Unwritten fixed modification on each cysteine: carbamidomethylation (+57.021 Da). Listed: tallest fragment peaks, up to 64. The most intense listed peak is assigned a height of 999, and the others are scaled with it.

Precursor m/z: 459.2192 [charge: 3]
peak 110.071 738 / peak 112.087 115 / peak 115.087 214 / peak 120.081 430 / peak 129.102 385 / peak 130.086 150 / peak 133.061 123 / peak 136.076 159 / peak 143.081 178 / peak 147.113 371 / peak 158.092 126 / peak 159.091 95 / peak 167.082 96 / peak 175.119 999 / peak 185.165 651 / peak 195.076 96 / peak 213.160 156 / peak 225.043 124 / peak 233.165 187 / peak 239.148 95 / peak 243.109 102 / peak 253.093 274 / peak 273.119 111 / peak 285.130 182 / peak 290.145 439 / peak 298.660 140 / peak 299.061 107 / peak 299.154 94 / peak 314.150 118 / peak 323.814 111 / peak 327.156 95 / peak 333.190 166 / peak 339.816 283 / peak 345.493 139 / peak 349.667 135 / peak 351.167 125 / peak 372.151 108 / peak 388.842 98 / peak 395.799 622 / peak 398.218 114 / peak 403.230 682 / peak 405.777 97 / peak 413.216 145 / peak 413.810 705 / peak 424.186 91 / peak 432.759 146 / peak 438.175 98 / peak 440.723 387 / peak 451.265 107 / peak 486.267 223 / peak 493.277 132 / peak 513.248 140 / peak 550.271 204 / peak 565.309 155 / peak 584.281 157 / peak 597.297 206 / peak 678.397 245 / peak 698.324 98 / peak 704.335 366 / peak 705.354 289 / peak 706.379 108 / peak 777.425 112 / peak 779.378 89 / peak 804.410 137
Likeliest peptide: LFHDANQM(+15.99)LDR
Conf.: very strong
Modified residues: oxidation on M8; Mass error: +0.5 ppm; Matched intensity: 34%; Bonds covered: 7 of 10; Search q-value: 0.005; Measured neutral mass: 1374.636 Da; Residues the ladder does not order: L1-H3, Q7-M8
Assignments: H immonium at 110.071; R-NH3 immonium at 112.087; F immonium at 120.081; y1-NH3 at 158.092; y1 at 175.119; a2 at 233.165; y2-NH3 at 273.119; y2 at 290.145; b6^2 at 349.667; b3 at 398.218; y3 at 403.230; int(HDAN) at 438.175; y4-CH4SO at 486.267; b4 at 513.248; b5 at 584.281; b6 at 698.324

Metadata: Cleaved with trypsin. These are HCD spectra acquired on Q Exactive.